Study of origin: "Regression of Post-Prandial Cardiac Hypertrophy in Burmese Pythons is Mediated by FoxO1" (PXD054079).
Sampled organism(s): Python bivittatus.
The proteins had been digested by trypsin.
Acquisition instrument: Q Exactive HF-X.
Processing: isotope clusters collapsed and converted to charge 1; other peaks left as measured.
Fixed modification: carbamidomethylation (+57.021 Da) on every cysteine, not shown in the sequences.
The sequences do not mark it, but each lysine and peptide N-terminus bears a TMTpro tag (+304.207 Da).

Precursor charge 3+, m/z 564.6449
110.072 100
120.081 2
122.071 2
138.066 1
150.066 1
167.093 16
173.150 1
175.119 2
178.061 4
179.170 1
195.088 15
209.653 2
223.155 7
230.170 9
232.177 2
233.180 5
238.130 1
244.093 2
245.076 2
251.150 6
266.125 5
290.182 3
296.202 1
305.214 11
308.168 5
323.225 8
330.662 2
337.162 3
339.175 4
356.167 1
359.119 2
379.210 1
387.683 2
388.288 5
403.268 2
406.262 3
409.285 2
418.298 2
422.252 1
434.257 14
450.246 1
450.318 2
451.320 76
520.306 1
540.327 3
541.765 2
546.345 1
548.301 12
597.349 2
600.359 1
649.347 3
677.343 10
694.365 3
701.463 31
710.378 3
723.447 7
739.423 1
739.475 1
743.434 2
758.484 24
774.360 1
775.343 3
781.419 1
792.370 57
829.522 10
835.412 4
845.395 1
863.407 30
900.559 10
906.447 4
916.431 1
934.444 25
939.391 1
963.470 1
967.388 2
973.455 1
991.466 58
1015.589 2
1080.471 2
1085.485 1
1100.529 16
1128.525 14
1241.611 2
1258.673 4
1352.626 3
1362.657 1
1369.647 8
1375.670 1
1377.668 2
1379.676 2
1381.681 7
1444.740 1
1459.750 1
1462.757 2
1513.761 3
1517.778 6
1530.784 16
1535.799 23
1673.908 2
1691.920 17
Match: ENEDAAGHLK (confidence 99%)
Chemical formula: C60[13C]14H120N16[15N]4O24 | Monoisotopic mass: 1690.9135 Da | Precursor mass error: -0.4 ppm | Cleavages seen: 9 of 9 | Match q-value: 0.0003 | From protein: Inter-alpha-trypsin inhibitor heavy chain H5 (ITIH5, A0A9F2R0T4) | Protein positions: 481-490 | Taxon: Python bivittatus | Order not shown by the fragments: none
Assignments:
mz,ion
110.072,H immonium
451.320,y(1)
991.466,b(7)
792.370,b(4)
701.463,y(3)
863.407,b(5)
934.444,b(6)
758.484,y(4)
1691.920,parent
1100.529,a(8)
167.093,GH-CO internal
195.088,GH internal
1128.525,b(8)
434.257,b(1)
548.301,b(2)
305.214,whole tag
677.343,b(3)
900.559,y(6)
829.522,y(5)
223.155,HL-CO internal
251.150,HL internal
266.125,AGH internal
835.412,a(5)
1258.673,y(9)
906.447,a(6)
775.343,b(4)-NH3
337.162,AAGH internal
649.347,a(3)
406.262,a(1)
244.093,NE internal
1015.589,y(7)
1241.611,b(9)
359.119,NED internal
245.076,ED internal
774.360,b(4)-H2O
379.210,AGHL internal
973.455,b(7)-H2O
963.470,a(7)
916.431,b(6)-H2O
845.395,b(5)-H2O
520.306,a(2)